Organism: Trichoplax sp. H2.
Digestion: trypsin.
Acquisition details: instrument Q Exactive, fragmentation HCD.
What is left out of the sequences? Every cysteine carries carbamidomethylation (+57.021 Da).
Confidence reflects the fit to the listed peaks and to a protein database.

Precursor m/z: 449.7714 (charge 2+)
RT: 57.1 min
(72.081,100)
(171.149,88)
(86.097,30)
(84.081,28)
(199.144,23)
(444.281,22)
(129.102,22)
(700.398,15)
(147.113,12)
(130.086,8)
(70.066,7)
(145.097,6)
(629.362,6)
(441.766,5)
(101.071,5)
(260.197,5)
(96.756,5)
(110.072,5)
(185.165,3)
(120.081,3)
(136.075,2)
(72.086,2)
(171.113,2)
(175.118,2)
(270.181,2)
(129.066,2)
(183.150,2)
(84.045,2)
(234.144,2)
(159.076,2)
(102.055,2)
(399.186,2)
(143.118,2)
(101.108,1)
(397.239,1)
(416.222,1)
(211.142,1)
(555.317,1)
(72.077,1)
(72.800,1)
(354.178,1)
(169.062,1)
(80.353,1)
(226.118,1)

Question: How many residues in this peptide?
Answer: The peptide is 9 residues long.

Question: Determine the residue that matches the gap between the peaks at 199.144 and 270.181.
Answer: Spacing 71.037 -> alanine (A), residue mass 71.037.

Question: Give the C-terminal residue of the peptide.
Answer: K, lysine.

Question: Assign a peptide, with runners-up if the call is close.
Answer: VVAGQPLSK, 99%

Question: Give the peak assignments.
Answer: Imm-V at 72.081, a2 at 171.149, Imm-L/I at 86.097, Imm-K-NH3 at 84.081, b2 at 199.144, y4 at 444.281, y1-H2O at 129.102, y7 at 700.398, y1 at 147.113, y1-NH3 at 130.086, Imm-P at 70.066, y6 at 629.362, Imm-Q at 101.071, int. VA at 171.113, b3 at 270.181, int. AG at 129.066, int. PL-CO at 183.150, Imm-Q-NH3 at 84.045, y2 at 234.144, int. VA-CO at 143.118, Imm-K at 101.108, int. PL at 211.142, y5-NH3 at 555.317, int. AGQP at 354.178, int. QP at 226.118